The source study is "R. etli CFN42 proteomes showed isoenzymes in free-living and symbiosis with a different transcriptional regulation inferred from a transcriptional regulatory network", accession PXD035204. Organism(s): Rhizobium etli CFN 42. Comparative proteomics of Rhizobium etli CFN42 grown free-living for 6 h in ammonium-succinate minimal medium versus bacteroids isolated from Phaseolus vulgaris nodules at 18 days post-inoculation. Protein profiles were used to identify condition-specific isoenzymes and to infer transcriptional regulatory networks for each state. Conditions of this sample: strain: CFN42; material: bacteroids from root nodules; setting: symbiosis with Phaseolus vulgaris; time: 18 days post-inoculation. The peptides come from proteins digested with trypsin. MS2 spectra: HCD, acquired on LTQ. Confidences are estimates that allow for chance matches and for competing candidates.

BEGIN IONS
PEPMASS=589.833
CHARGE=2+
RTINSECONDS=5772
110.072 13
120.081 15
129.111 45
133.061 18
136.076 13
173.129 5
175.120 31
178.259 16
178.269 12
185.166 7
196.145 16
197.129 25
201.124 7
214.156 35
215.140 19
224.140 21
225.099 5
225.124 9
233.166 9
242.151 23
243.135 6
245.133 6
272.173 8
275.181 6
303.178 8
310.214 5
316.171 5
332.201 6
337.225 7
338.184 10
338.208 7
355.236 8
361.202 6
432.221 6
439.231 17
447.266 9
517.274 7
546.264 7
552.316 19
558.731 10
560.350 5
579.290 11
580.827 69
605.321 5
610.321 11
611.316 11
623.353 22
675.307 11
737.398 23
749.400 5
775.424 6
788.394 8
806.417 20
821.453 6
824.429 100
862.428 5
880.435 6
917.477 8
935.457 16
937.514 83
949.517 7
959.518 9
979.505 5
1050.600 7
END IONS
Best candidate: QLISNALTYR
Est. probability: 0.99
PTMs: none; Formula: C52H87N15O16; Calculated mass: 1177.6455 Da; Matched intensity: 62%; Protein's organism: Rhizobium etli; Precursor neutral mass: 1177.651 Da; Stretches of unproven order: none
Annotation: 175.120 y1 +R, 338.184 y2 +Y, 439.231 y3 +T, 552.316 y4 +L, 623.353 y5 +A, 737.398 y6 +N, 824.429 y7 +S, 937.514 y8 +I, 1050.600 y9 +L, 242.151 b2 +QL, 355.236 b3 +I, 303.178 y5-H2O++, 806.417 y7-H2O, 224.140 b2-H2O, 225.124 b2-NH3, 337.225 b3-H2O, 338.208 b3-NH3, 610.321 b6-NH3, 214.156 a2, 580.827 p-H2O++, 173.129 int(IS-CO), 197.129 int(LT-H2O), 201.124 int(IS), 215.140 int(LT), 136.076 imm(Y)